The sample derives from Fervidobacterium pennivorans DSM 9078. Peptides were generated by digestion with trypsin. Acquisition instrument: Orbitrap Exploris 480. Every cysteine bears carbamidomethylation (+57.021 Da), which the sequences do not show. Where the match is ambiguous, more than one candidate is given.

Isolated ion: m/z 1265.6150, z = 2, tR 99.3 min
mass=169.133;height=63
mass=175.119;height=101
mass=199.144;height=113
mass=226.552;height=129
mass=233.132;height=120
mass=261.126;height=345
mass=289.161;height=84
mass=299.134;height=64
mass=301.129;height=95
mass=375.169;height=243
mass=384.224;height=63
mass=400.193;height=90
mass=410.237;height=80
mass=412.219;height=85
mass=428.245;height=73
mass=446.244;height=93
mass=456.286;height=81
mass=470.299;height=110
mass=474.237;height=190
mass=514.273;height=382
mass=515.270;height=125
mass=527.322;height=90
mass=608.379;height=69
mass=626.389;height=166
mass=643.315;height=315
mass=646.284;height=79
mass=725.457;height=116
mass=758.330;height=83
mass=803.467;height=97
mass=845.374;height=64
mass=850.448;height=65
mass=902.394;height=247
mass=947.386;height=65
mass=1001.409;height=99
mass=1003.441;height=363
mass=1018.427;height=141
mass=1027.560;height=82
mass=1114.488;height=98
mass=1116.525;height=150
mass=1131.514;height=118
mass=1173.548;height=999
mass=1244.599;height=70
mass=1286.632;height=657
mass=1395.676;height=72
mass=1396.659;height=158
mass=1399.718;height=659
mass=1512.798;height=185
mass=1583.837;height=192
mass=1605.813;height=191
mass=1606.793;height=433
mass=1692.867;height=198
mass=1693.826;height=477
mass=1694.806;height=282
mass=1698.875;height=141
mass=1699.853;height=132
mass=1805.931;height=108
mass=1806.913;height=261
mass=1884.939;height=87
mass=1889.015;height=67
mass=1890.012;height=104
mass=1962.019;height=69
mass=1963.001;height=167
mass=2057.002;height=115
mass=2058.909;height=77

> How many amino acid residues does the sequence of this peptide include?
24 residues.

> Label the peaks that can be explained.
175.12 (y1), 233.13 (a2), 261.13 (b2), 289.16 (y3), 375.17 (b3), 384.22 (int(LNVG)), 400.19 (y4-NH3), 410.24 (b4-CH4SO), 446.24 (a4), 474.24 (b4), 514.27 (y5), 643.32 (y6), 646.28 (b6), 845.37 (y8), 902.39 (y9), 947.39 (b8), 1001.41 (b9-NH3), 1003.44 (y10), 1018.43 (b9), 1114.49 (b10-NH3), 1116.53 (y11), 1131.51 (b10), 1173.55 (y12), 1244.60 (b11), 1286.63 (y13), 1399.72 (y14), 1512.80 (y15), 1583.84 (y16), 1698.88 (y17), 1884.94 (y18), 2057.00 (y20)

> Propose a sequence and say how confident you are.
M(ox)LNVGDWDAIIIGLTGSDEPQGGR (prob. 99%)

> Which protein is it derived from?
ABC-type dipeptide transport system, periplasmic component (Ferpe_1837, H9UEE5), residues 447 to 470.

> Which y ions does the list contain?
y1, y3, y5, y6, y8, y9, y10, y11, y12, y13, y14, y15, y16, y17, y18 and y20.

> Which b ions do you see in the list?
b2, b3, b4, b6, b8, b9, b10 and b11.